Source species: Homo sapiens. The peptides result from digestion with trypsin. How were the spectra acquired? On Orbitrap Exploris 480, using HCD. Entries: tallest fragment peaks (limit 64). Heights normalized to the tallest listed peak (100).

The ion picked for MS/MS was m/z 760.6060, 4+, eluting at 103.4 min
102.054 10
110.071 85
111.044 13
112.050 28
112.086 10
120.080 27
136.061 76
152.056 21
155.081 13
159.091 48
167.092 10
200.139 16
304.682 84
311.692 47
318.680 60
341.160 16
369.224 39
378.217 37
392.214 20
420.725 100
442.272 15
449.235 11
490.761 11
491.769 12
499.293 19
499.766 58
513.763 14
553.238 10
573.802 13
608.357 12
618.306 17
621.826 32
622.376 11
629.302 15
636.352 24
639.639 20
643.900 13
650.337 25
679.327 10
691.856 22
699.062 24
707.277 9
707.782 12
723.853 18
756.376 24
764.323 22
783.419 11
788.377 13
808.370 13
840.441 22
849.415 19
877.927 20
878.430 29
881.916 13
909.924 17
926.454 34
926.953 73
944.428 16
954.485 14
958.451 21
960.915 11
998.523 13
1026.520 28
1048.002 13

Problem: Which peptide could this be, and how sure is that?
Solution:
- [TMTpro]-HGHFGWPGWEM[Oxidation]GPPGNWS[Phospho]PRPPR, probability 99%

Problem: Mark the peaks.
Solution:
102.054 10 E immonium
110.071 85 H immonium
111.044 13 unassigned
112.050 28 unassigned
112.086 10 R-NH3 immonium
120.080 27 F immonium
136.061 76 unassigned
152.056 21 unassigned
155.081 13 int PG
159.091 48 W immonium
167.092 10 unassigned
200.139 16 unassigned
304.682 84 unassigned
311.692 47 y5^2
318.680 60 b3^2
341.160 16 int GWP
369.224 39 y3
378.217 37 unassigned
392.214 20 b4^2
420.725 100 b5^2
442.272 15 b1
449.235 11 unassigned
490.761 11 unassigned
491.769 12 unassigned
499.293 19 b2
499.766 58 unassigned
513.763 14 b6^2
553.238 10 unassigned
573.802 13 unassigned
608.357 12 a3
618.306 17 unassigned
621.826 32 y11-H3PO4^2
622.376 11 y5
629.302 15 unassigned
636.352 24 b3
639.639 20 unassigned
643.900 13 unassigned
650.337 25 y12-H3PO4^2
679.327 10 unassigned
691.856 22 unassigned
699.062 24 unassigned
707.277 9 unassigned
707.782 12 unassigned
723.853 18 y13-H3PO4^2
756.376 24 unassigned
764.323 22 y13-NH3^2
783.419 11 b4
788.377 13 y14-H3PO4^2
808.370 13 unassigned
840.441 22 b5
849.415 19 unassigned
877.927 20 unassigned
878.430 29 unassigned
881.916 13 unassigned
909.924 17 y16-H3PO4^2
926.454 34 unassigned
926.953 73 unassigned
944.428 16 unassigned
954.485 14 unassigned
958.451 21 y17-H3PO4^2
960.915 11 unassigned
998.523 13 a6
1026.520 28 b6
1048.002 13 unassigned

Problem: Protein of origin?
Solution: Sequestosome-1 (SQSTM1, Q13501), residues 190 to 212.

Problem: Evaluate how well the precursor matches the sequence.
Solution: Theoretical m/z = 760.6041, thus error = +2.5 ppm.